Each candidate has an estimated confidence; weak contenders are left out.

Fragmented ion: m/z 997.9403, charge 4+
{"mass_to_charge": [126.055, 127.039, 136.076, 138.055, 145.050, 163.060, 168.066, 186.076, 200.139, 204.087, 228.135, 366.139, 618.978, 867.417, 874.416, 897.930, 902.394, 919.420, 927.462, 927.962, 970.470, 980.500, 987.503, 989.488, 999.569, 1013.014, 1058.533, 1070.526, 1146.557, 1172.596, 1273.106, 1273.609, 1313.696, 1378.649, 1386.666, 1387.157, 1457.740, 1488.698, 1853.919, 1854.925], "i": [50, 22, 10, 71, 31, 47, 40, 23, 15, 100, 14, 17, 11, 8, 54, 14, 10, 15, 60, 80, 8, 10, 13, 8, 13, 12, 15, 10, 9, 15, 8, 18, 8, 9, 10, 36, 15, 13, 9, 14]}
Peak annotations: -
Candidate peptides: unknown
Measured neutral mass: 3987.732 Da

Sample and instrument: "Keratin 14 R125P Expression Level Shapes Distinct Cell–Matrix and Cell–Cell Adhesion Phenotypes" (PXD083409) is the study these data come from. The sample comes from Homo sapiens. The protease used was trypsin. Recorded on Q Exactive HF.